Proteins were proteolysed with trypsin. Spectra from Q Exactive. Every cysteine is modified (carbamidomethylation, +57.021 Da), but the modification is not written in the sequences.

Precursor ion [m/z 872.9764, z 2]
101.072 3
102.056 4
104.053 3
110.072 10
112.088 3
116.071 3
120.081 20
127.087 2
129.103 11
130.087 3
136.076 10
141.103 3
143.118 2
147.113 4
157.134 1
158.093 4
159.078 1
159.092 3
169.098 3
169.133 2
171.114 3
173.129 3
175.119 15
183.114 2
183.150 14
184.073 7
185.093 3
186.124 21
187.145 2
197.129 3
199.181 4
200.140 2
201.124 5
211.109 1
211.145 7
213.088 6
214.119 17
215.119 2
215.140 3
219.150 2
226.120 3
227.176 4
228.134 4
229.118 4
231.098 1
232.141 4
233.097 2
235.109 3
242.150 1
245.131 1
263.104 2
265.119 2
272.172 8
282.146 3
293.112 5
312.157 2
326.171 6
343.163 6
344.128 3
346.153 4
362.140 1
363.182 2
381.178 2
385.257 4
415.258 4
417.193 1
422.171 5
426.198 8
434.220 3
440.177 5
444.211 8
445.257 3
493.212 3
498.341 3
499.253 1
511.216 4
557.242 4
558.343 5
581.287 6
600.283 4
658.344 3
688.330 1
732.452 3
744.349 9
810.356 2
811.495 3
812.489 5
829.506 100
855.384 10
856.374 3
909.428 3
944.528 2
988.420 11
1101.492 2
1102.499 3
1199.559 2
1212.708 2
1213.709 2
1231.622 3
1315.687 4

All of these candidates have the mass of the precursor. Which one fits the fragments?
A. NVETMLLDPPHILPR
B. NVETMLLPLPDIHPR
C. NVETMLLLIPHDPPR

Option A: NVETMLLDPPHILPR. Matched b and y ions: 12 for A, 7 for B and 7 for C.

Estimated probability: 99%
Peak identities: 175.119 -> y1 | 272.172 -> y2 | 385.257 -> y3 | 498.341 -> y4 | 732.452 -> y6 | 829.506 -> y7 | 415.258 -> y7 2+ | 944.528 -> y8 | 214.119 -> b2 | 343.163 -> b3 | 444.211 -> b4 | 688.330 -> b6 | 158.093 -> y1-NH3 | 426.198 -> b4-H2O | 557.242 -> b5-H2O | 186.124 -> a2 | 183.150 -> internal-LP-CO | 185.093 -> internal-DP-CO | 199.181 -> internal-LL-CO | 201.124 -> internal-VE-CO | 211.109 -> internal-VE-H2O | 211.145 -> internal-LP | 213.088 -> internal-DP | 227.176 -> internal-LL | 229.118 -> internal-VE | 231.098 -> internal-ET | 233.097 -> internal-TM | 245.131 -> internal-ML | 326.171 -> internal-LDP | 344.128 -> internal-ETM-H2O | 362.140 -> internal-ETM | 445.257 -> internal-PPHI | 558.343 -> internal-PPHIL | 102.056 -> Imm-E | 104.053 -> Imm-M | 110.072 -> Imm-H | 112.088 -> Imm-R-NH3